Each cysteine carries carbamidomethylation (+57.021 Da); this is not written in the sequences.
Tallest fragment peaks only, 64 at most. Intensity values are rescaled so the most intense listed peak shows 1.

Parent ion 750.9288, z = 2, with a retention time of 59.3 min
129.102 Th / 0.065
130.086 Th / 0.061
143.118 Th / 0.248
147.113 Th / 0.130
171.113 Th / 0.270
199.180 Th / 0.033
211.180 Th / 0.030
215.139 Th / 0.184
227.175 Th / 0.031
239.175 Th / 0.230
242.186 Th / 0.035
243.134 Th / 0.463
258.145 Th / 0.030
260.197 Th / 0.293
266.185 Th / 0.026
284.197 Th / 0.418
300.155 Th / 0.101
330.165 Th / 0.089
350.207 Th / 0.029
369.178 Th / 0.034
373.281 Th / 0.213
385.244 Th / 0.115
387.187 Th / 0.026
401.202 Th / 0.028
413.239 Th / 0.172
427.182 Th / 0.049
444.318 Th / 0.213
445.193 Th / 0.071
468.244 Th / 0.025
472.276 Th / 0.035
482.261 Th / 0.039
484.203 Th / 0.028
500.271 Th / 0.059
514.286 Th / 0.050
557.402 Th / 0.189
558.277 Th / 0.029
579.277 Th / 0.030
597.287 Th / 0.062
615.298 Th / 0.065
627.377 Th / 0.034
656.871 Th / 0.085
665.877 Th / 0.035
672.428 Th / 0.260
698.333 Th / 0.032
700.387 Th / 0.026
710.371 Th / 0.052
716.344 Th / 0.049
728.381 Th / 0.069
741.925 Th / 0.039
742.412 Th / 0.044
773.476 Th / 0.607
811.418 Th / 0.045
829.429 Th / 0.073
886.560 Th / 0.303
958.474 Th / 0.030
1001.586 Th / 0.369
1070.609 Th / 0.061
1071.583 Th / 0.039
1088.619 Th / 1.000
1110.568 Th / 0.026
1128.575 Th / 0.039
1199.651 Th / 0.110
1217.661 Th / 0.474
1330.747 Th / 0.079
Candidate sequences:
#1 GLLESDLTDLAILK (near certain, 99%)
Modified residues: none
Formula: C67H117N15O23
Monoisotopic mass: 1499.8447 Da
Intensity explained: 91%
Protein's organism: Homo sapiens
Measured neutral mass: 1499.843 Da
Residues whose order the peaks leave open: G1-L2
Peak labels: 129.10 = y1-H2O, 130.09 = y1-NH3, 143.12 = a2, 147.11 = y1, 171.11 = b2, 199.18 = int. LL-CO, 215.14 = int. LT, 227.18 = int. LL, 242.19 = y2-H2O, 243.13 = int. LE, 260.20 = y2, 266.19 = b3-H2O, 284.20 = b3, 300.16 = int. DLA, 330.17 = int. LES, 373.28 = y3, 385.24 = a4, 401.20 = int. TDLA, 413.24 = b4, 444.32 = y4, 445.19 = int. LESD, 472.28 = a5, 482.26 = b5-H2O, 500.27 = b5, 557.40 = y5, 597.29 = b6-H2O, 615.30 = b6, 656.87 = y12-H2O²⁺, 665.88 = y12²⁺, 672.43 = y6, 700.39 = a7, 710.37 = b7-H2O, 728.38 = b7, 741.93 = precursor-H2O²⁺, 742.41 = precursor-NH3²⁺, 773.48 = y7, 811.42 = b8-H2O, 829.43 = b8, 886.56 = y8, 1001.59 = y9, 1070.61 = y10-H2O, 1071.58 = y10-NH3, 1088.62 = y10, 1110.57 = b11-H2O, 1128.58 = b11, 1199.65 = y11-H2O, 1217.66 = y11, 1330.75 = y12

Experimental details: organism=Homo sapiens. MS2 fragmentation method: HCD.